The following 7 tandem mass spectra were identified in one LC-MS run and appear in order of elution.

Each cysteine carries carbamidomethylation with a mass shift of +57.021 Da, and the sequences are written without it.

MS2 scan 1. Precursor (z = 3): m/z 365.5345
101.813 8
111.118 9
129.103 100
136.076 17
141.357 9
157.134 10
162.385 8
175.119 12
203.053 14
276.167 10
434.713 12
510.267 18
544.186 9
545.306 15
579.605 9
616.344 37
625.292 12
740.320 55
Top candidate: ILKDDAYTR, probability 0.99
Modifications: none
Intensity explained: 37%
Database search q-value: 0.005
Taxon: Caenorhabditis elegans
Fragment assignments:
136.076: imm. Y
175.119: y(1)
276.167: y(2)
434.713: y(7)++
510.267: y(4)
625.292: y(5)
740.320: y(6)

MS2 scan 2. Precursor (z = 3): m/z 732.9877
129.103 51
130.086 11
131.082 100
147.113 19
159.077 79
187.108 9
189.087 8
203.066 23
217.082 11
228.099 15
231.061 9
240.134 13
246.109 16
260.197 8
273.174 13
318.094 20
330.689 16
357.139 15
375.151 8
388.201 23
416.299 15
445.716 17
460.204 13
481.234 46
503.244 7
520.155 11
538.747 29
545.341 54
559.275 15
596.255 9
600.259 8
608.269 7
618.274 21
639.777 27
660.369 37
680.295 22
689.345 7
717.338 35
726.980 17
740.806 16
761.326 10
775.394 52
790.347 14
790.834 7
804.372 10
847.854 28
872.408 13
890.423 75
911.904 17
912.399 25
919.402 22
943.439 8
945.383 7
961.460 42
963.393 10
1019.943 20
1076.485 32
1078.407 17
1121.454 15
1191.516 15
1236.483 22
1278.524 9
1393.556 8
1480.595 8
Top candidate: SASEKDVSDSDDADDDERLK, probability 0.99
Modifications: none
Intensity explained: 91%
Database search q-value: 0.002
Taxon: Caenorhabditis elegans
Fragment assignments:
129.103: y(1)-H2O
130.086: y(1)-NH3
131.082: a(2)
147.113: y(1)
159.077: b(2)
187.108: VS internal
189.087: SE-CO internal
203.066: SD internal
217.082: SE internal
228.099: b(3)-H2O
231.061: DD internal
246.109: b(3)
260.197: y(2)
273.174: y(4)++
318.094: DSD internal
330.689: y(5)++
357.139: b(4)-H2O
375.151: b(4)
388.201: y(6)++
416.299: y(3)
445.716: y(7)++
460.204: b(9)++
481.234: y(8)++
503.244: b(5)
538.747: y(9)++
545.341: y(4)
596.255: y(10)++
600.259: b(6)-H2O
618.274: b(6)
639.777: y(11)++
660.369: y(5)
680.295: y(18)+++
689.345: a(7)
717.338: b(7)
726.980: prec-H2O+++
740.806: y(13)++
775.394: y(6)
790.347: y(14)++
804.372: b(8)
847.854: y(15)++
872.408: y(7)-H2O
890.423: y(7)
911.904: y(16)++
912.399: y(16)++ isotope
919.402: b(9)
961.460: y(8)
1019.943: y(18)++
1076.485: y(9)
1121.454: b(11)
1191.516: y(10)
1236.483: b(12)
1480.595: y(13)

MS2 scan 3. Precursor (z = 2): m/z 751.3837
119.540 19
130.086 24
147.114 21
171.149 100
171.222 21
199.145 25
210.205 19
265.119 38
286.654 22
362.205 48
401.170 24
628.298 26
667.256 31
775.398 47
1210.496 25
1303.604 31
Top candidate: VVDDAQVDANISQK, probability 0.90
Modifications: none
Intensity explained: 60%
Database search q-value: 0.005
Taxon: Caenorhabditis elegans
Fragment assignments:
130.086: y(1)-NH3
147.114: y(1)
171.149: a(2)
199.145: b(2)
362.205: y(3)
401.170: VDDA internal
628.298: b(6)
775.398: y(7)

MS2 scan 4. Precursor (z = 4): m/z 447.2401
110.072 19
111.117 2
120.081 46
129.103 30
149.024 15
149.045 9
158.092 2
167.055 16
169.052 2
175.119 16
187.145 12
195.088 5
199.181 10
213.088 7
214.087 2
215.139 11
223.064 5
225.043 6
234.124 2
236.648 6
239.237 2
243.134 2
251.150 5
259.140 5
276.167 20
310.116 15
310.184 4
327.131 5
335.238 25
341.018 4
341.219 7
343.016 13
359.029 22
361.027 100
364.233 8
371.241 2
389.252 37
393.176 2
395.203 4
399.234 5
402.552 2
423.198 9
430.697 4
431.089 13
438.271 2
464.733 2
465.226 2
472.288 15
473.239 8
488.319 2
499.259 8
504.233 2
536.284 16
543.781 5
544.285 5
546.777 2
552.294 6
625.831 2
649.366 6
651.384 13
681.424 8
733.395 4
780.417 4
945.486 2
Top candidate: IIHGDIKPDNFM[+15.9949]ITR, probability 0.98
Modifications: oxidation on M12
Intensity explained: 39%
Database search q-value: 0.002
Taxon: Caenorhabditis elegans
Fragment assignments:
110.072: imm. H
120.081: imm. F
158.092: y(1)-NH3
175.119: y(1)
199.181: a(2)
259.140: y(2)-NH3
276.167: y(2)
310.116: HGD internal
327.131: PDN internal
364.233: b(3)
371.241: y(3)-H2O
389.252: y(3)
423.198: IHGD internal
472.288: y(4)-CH4SO
536.284: b(5)
543.781: b(10)-NH3++
544.285: b(10)-NH3++ isotope
552.294: b(10)++
625.831: b(11)++
649.366: b(6)
945.486: y(8)-CH4SO

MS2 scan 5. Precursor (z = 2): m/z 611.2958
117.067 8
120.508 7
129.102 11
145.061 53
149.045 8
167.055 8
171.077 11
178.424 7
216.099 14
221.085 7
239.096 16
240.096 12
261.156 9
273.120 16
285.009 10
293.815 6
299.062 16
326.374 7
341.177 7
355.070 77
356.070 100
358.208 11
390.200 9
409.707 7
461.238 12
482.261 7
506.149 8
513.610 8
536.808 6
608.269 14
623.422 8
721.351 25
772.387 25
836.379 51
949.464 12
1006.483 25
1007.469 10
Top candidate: SGAGLDLM[+15.9949]AENK, probability 0.99
Modifications: oxidation on M8
Intensity explained: 44%
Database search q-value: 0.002
Taxon: Caenorhabditis elegans
Fragment assignments:
117.067: a(2)
129.102: y(1)-H2O
145.061: b(2)
216.099: b(3)
261.156: y(2)
273.120: b(4)
390.200: y(3)
461.238: y(4)
608.269: y(5)
721.351: y(6)
772.387: y(7)-CH4SO
836.379: y(7)
949.464: y(8)
1006.483: y(9)

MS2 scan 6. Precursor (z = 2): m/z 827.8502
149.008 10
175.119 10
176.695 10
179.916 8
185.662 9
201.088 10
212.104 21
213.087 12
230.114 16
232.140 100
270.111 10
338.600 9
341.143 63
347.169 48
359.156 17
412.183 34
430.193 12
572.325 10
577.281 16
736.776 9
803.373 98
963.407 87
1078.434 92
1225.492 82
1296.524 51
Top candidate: AGTEAFDCPEMVDGR, probability 0.99
Modifications: only the fixed ones
Intensity explained: 90%
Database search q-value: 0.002
Taxon: Caenorhabditis elegans
Fragment assignments:
175.119: y(1)
201.088: EA internal
212.104: b(3)-H2O
230.114: b(3)
232.140: y(2)
341.143: b(4)-H2O
347.169: y(3)
359.156: b(4)
412.183: b(5)-H2O
430.193: b(5)
577.281: y(5)
803.373: y(7)
963.407: y(8)
1078.434: b(10)
1225.492: y(10)
1296.524: y(11)

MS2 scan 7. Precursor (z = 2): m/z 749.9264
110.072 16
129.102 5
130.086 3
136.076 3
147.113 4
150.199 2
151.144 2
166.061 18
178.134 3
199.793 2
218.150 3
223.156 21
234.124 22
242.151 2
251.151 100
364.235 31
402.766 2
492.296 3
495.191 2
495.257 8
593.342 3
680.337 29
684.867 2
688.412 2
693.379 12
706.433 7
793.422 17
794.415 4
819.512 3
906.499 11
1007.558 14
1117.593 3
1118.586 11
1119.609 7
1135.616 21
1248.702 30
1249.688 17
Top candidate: LHIQTLIGQGGYAK, probability 0.99
Modifications: none
Intensity explained: 81%
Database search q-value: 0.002
Taxon: Caenorhabditis elegans
Fragment assignments:
110.072: imm. H
129.102: y(1)-H2O
130.086: y(1)-NH3
136.076: imm. Y
147.113: y(1)
218.150: y(2)
223.156: a(2)
242.151: IQ internal
251.151: b(2)
364.235: b(3)
492.296: b(4)
495.257: y(5)
593.342: b(5)
680.337: y(7)
684.867: y(13)-NH3++
688.412: b(6)-H2O
693.379: y(13)++
706.433: b(6)
793.422: y(8)
819.512: b(7)
906.499: y(9)
1007.558: y(10)
1117.593: y(11)-H2O
1118.586: y(11)-NH3
1135.616: y(11)
1248.702: y(12)

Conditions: Organism of origin: Caenorhabditis elegans. GFP-nanobody immunoprecipitation of GFP::BUB-1 from embryo lysate; SDS-PAGE, in-gel DTT/IAA reduction-alkylation and trypsin digestion; Zr-IMAC phosphopeptide enrichment; nanoLC C18 on Q Exactive Plus, DDA top 15; Mascot search. Sample details: material: embryo extract; genotype: endogenous GFP-tagged BUB-1; treatment: GFP nanobody pull-down. Cleaved with trypsin. Instrument: Q Exactive Plus.